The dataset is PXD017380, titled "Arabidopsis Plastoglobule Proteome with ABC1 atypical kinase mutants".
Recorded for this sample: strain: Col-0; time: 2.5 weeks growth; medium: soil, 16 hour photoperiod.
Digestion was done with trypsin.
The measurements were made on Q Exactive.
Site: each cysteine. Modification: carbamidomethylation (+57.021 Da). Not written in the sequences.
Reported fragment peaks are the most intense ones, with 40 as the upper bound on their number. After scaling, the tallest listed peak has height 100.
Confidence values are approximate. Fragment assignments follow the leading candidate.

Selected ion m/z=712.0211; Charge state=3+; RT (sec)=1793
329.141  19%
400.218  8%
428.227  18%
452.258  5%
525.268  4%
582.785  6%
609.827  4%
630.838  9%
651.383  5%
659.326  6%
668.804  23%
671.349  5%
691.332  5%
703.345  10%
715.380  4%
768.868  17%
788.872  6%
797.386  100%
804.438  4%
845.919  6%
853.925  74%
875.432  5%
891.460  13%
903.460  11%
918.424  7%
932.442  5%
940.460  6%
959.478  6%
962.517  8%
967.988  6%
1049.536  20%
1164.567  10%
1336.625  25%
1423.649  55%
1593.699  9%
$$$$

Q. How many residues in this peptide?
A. A total of 22 residues.

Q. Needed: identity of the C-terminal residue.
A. Lysine, K.

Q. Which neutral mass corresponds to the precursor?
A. It comes to 2133.041 Da, via (m/z − 1.00728) × 3.

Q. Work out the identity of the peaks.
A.
| m/z | ion |
|---|---|
| 329.141 | b4 |
| 452.258 | y4 |
| 525.268 | y10^2 |
| 582.785 | y11^2 |
| 651.383 | y6 |
| 668.804 | y13^2 |
| 768.868 | y15^2 |
| 788.872 | y16-NH3^2 |
| 797.386 | y16^2 |
| 804.438 | y7 |
| 853.925 | y17^2 |
| 891.460 | y8 |
| 903.460 | y18^2 |
| 959.478 | y19-NH3^2 |
| 962.517 | y9 |
| 967.988 | y19^2 |
| 1049.536 | y10 |
| 1164.567 | y11 |
| 1336.625 | y13 |
| 1423.649 | y14 |

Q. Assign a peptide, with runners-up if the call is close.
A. AGAEVIGISGDDSASH[Oxidation]KAFASK (0.90)

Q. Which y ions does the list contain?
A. y4, y6, y7, y8, y9, y10, y11, y13, y14, y15, y16, y17, y18 and y19.